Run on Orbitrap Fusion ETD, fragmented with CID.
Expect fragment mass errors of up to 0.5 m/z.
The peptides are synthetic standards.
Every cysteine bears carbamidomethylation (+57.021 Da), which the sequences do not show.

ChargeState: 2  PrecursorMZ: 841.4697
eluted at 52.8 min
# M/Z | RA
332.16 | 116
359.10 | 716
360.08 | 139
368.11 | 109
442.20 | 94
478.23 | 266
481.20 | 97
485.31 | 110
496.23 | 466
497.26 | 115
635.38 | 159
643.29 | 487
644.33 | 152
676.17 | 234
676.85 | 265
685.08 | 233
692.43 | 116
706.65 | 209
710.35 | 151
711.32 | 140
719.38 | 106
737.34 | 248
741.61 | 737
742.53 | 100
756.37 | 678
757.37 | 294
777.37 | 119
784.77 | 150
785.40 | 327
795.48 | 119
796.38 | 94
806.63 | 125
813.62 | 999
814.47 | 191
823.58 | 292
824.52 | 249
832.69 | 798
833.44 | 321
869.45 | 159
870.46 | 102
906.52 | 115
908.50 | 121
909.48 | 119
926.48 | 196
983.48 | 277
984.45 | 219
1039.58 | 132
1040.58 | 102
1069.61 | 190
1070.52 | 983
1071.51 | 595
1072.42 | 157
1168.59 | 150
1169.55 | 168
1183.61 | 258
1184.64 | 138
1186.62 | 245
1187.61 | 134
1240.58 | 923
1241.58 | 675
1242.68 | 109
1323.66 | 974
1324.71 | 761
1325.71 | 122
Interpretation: LSLQGLSNILFHPDK 99%
PTMs: none; Mass error: +2.9 ppm; Intensity explained: 71%; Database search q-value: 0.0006; Measured neutral mass: 1680.925 Da; Peptide ends: one end was not made by the enzyme; Order not fixed by the main ion series: L1-S2, P13-K15
Interpreted peaks:
y9: 1070.52
b12: 1323.66
y11: 1240.58
parent-H2O 2+: 832.69
b12 isotope: 1324.71
y13 2+: 741.61
y3: 359.10
y6: 756.37
y11 isotope: 1241.58
y9 isotope: 1071.51
y5: 643.29
y4: 496.23
y14 2+ or a8: 785.40
y6 isotope: 757.37
y8: 983.48
y4-H2O: 478.23
y10: 1183.61
b11: 1186.62
y12 2+: 685.08
y8 isotope: 984.45
b9: 926.48
b11-NH3: 1169.55
y7: 869.45
y5 isotope: 644.33
b11-H2O: 1168.59
y3 isotope: 360.08
y10 isotope: 1184.64
b11 isotope: 1187.61
b10: 1039.58
b9-H2O: 908.50
b8-H2O: 795.48
y4 isotope: 497.26
y7 isotope: 870.46
b10 isotope: 1040.58
b5-H2O: 481.20
b4: 442.20